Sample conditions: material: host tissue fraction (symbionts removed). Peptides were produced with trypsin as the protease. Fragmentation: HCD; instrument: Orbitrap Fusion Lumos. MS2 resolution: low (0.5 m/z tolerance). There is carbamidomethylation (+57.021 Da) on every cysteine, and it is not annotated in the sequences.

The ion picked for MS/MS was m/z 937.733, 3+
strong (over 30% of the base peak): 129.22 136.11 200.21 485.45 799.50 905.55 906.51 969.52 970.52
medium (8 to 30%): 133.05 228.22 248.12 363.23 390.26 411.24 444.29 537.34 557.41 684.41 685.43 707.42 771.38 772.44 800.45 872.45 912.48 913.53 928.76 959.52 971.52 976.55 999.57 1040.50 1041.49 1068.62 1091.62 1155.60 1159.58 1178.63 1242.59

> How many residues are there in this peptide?
It contains 25 residues.

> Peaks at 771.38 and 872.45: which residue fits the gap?
Subtraction gives 101.07, which matches the residue mass of threonine (T) (101.05).

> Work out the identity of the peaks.
- y8, 969.52
- y1-H2O, 129.22
- immonium Y, 136.11
- a2, 200.21
- y8++, 485.45
- b8, 799.50
- y9, 1040.50
- y6, 771.38
- y4, 537.34
- y7, 872.45
- y10, 1155.60
- b11, 1159.58
- y11, 1242.59
- b8 isotope, 800.45
- y5 or b7, 684.41
- b10, 999.57
- b9, 912.48
- b2, 228.22
- y3, 390.26
- y9 isotope, 1041.49

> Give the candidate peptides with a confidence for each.
1. NLKPSGSDLSCYSCSDAPTSM[Oxidation]FNEK, probability 99%

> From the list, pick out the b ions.
b2, b8, b9, b10 and b11.

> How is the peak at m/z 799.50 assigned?
m/z 799.50 represents b8, namely the first 8 residues (NLKPSGSD), charge 1+.